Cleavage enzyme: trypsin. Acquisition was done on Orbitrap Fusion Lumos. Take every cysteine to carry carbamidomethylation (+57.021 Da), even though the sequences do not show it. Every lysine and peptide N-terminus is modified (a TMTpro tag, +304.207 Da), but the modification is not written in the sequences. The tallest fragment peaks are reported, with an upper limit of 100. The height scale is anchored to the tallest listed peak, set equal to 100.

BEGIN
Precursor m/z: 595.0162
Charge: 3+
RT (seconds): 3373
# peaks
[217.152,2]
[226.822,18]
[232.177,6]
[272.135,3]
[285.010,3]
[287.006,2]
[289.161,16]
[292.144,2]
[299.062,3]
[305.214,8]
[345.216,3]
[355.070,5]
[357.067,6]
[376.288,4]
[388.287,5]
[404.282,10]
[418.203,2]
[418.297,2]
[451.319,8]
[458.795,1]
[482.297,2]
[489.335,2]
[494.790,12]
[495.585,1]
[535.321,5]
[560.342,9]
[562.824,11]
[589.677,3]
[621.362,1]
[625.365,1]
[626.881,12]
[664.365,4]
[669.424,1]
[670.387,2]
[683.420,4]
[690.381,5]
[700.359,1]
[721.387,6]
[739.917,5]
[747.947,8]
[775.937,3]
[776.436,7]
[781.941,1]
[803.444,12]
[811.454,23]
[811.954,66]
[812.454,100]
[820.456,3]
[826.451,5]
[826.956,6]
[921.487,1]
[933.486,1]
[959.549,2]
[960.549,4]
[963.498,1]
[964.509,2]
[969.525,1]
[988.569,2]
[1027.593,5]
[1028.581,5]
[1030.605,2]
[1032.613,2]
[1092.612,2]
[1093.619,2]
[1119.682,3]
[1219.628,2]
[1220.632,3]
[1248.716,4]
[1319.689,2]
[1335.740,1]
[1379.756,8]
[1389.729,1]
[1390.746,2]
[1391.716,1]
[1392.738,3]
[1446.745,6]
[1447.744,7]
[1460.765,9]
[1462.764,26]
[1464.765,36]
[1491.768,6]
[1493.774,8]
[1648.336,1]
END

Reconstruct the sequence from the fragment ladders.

The 3+ precursor at m/z 595.0162 corresponds to a neutral mass of 1782.027 Da.

From the C-terminus, the y series, with water plus one proton (19.018) as its origin:
y2 289.161: +270.143 = a gap consistent with N + R
y3 418.203: +129.042 = E
y? 1119.682: +701.479 = residues left unassigned
y? 1248.716: +129.034 = E
y? 1379.756: +131.040 = M
From the last y ion to the whole peptide (MH+): 403.28 = V with the terminal +304.21

b series, reading in from the N-terminus, initial value a proton (1.007):
b1 404.282: +403.275 = V with the terminal +304.21
b2 535.321: +131.039 = M
b3 664.365: +129.044 = E
b4 721.387: +57.022 = G
b5 820.456: +99.069 = V

Joining the ladders at b 820.456 and y 418.203: 545.38 = a gap consistent with K(+304.21) + L/I

These steps get as far as VMEGV[gap 545.38]E[gap 270.143], leaving the gaps open.

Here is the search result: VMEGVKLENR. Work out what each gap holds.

K[TMTpro]L weighs 545.386, for the gap of 545.38.
NR weighs 270.144, for the gap of 270.143.
Total: 1782.032 Da calculated, 1782.027 Da from the precursor.

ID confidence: 99%
Fragment annotation:
- 289.16: y2 +NR
- 418.20: y3 +E
- 482.30: y5++ +KL
- 1119.68: y7 +GV
- 560.34: y7++
- 1248.72: y8 +E
- 1379.76: y9 +M
- 690.38: y9++
- 404.28: b1 +V
- 535.32: b2 +M
- 664.37: b3 +E
- 721.39: b4 +G
- 820.46: b5 +V
- 626.88: b6++ +K
- 683.42: b7++ +L
- 747.95: b8++ +E
- 272.14: y2-NH3
- 376.29: a1
- 305.21: intact tag